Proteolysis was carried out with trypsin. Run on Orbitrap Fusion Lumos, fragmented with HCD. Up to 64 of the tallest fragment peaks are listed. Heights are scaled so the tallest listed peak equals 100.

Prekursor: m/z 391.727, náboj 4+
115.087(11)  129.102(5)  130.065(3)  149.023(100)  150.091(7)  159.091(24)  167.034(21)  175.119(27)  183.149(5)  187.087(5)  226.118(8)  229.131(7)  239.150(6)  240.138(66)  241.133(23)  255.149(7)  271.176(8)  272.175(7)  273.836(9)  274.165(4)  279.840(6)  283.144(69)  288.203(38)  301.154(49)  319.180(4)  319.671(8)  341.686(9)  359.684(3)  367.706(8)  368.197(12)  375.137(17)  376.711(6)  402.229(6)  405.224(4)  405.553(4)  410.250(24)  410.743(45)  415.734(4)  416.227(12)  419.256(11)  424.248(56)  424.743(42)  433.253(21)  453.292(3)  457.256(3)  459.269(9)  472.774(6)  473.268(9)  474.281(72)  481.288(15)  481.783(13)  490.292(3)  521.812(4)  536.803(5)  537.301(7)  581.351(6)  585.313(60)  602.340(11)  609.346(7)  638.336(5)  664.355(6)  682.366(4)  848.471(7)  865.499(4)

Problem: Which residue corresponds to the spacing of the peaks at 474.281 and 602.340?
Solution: The gap comes to 128.059. The residue that fits is glutamine (Q), residue mass 128.059.

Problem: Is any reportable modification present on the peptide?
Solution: No reportable modification.

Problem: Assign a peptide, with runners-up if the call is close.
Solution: QKQNRPIPQWIR
Confidence: secure, 99%

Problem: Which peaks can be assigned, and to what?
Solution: imm. W = 159.091; y(1) = 175.119; internal PQ = 226.118; y(3)-NH3 2+ = 229.131; b(2)-H2O = 239.150; y(2)-NH3 = 271.176; y(2) = 288.203; b(5)-H2O 2+ = 319.180; b(5)-NH3 2+ = 319.671; y(5)-NH3 2+ = 341.686; b(6)-H2O 2+ = 367.706; b(6) 2+ = 376.711; b(7)-H2O 2+ = 424.248; b(7)-NH3 2+ = 424.743; b(7) 2+ = 433.253; y(3)-NH3 = 457.256; b(8)-H2O 2+ = 472.774; b(8)-NH3 2+ = 473.268; y(3) = 474.281; internal NRPI = 481.288; b(8) 2+ = 481.783; b(9)-H2O 2+ = 536.803; b(9)-NH3 2+ = 537.301; y(4)-NH3 = 585.313; y(4) = 602.340; b(5)-NH3 = 638.336; y(5)-NH3 = 682.366; b(7)-NH3 = 848.471; b(7) = 865.499